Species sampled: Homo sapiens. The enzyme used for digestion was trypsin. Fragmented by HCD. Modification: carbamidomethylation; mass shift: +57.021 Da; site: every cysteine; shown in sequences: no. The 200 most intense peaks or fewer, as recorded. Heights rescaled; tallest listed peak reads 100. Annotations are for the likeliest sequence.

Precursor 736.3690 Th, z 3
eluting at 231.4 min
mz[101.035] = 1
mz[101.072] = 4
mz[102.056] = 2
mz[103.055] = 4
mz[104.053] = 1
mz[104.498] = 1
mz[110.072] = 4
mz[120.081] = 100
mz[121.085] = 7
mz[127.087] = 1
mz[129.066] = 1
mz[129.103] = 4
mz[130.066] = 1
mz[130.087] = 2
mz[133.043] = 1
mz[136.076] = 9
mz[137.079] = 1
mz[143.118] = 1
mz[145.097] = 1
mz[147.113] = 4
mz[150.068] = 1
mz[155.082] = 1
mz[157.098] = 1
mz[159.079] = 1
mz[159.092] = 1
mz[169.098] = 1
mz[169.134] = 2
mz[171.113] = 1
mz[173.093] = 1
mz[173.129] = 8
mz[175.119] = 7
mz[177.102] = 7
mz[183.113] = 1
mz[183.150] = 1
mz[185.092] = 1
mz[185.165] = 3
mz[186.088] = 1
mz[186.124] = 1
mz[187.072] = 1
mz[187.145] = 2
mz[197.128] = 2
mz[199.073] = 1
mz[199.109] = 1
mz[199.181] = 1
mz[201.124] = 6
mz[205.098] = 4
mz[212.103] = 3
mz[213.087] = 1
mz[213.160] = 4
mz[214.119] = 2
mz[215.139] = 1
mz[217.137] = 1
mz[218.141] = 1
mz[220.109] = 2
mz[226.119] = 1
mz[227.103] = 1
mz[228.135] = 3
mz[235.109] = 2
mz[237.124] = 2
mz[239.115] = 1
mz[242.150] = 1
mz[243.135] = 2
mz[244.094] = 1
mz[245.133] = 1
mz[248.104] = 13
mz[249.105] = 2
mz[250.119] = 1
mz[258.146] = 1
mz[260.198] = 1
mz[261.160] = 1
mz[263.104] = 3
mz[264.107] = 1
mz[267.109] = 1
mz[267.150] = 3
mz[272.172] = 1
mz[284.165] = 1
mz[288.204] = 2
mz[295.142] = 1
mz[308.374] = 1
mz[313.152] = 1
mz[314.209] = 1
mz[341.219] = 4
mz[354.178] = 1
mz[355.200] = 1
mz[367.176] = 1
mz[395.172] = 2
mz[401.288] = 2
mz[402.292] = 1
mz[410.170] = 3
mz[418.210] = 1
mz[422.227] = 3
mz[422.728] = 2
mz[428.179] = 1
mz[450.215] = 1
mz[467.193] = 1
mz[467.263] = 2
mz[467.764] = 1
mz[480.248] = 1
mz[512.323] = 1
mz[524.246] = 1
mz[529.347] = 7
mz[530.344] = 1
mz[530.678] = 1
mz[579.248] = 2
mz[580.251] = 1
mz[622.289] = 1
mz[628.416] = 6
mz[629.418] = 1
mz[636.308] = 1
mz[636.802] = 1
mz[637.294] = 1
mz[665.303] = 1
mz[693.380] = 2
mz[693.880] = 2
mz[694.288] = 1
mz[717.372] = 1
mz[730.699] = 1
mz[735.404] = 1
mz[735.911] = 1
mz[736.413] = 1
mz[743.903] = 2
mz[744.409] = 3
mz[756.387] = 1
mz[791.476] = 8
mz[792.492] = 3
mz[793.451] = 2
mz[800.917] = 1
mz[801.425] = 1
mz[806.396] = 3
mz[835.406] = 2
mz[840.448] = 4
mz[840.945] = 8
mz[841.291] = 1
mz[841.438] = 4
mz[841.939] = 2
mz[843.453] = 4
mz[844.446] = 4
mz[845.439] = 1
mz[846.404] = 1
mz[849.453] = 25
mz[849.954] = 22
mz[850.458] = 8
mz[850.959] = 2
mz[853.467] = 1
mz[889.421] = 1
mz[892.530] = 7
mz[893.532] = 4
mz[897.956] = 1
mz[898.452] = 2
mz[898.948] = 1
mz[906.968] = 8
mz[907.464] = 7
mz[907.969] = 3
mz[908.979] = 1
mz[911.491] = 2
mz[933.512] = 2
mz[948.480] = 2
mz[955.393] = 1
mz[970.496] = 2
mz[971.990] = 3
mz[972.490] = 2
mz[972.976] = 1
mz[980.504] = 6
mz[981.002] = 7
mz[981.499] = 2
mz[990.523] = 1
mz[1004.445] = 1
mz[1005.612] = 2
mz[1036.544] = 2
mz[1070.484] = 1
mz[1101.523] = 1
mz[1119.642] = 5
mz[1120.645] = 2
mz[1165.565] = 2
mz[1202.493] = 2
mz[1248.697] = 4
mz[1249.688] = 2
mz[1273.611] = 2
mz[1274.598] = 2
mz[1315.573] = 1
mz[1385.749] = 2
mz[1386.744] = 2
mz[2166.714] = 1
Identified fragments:
mz,ion
175.119,y(1) +R
288.204,y(2) +L
401.288,y(3) +L
529.347,y(4) +Q
628.416,y(5) +V
791.476,y(6) +Y
892.530,y(7) +T
1005.612,y(8) +L
1248.697,y(10) +EN
1385.749,y(11) +H
693.380,y(11) 2+
743.903,y(12) 2+ +T
849.453,y(14) 2+ +PN
906.968,y(15) 2+ +D
980.504,y(16) 2+ +F
101.035,b(1) +[Carbamyl]-G
248.104,b(2) +F
395.172,b(3) +F
1202.493,b(10)
1315.573,b(11) +L
512.323,y(4)-NH3
840.448,y(14)-H2O 2+
840.945,y(14)-NH3 2+
897.956,y(15)-H2O 2+
898.452,y(15)-NH3 2+
971.990,y(16)-NH3 2+
220.109,a(2)
367.176,a(3)
730.699,precursor-NH3 3+
185.092,internal-DP-CO
187.145,internal-LT-CO
197.128,internal-LT-H2O
212.103,internal-PN
213.087,internal-DP
215.139,internal-LT
228.135,internal-NL
235.109,internal-FD-CO
239.115,internal-TH
242.150,internal-QL
244.094,internal-EN
263.104,internal-FD
267.109,internal-HE
295.142,internal-PNT-H2O
313.152,internal-PNT
341.219,internal-VQL
410.170,internal-FFD
428.179,internal-DPNT
101.072,imm(Q)
102.056,imm(E)
110.072,imm(H)
120.081,imm(F)
136.076,imm(Y)
121.085,imm(F) isotope
137.079,imm(Y) isotope
249.105,b(2) isotope
264.107,internal-FD isotope
402.292,y(3) isotope
629.418,y(5) isotope
693.880,y(11) 2+ isotope
744.409,y(12) 2+ isotope
849.954,y(14) 2+ isotope
850.458,y(14) 2+ 2nd isotope
850.959,y(14) 2+ 3rd isotope
893.532,y(7) isotope
898.948,y(15)-NH3 2+ isotope
907.464,y(15) 2+ isotope
907.969,y(15) 2+ 2nd isotope
972.490,y(16)-NH3 2+ isotope
981.002,y(16) 2+ isotope
981.499,y(16) 2+ 2nd isotope
1386.744,y(11) isotope
Sequence: [Carbamyl]-GFFDPNTHENLTYVQLLR
Assignment confidence: almost certain
Other possibilities: none in contention
Formula: C100H147N27O30; Monoisotopic mass: 2206.0807 Da; Precursor error: +2.0 ppm; Matched intensity: 69%; Bond coverage: 15 of 17; From protein: Epiplakin (EPPK1, P58107); Neutral mass: 2206.085 Da; Residues the ladder does not order: P5-N6, E9-N10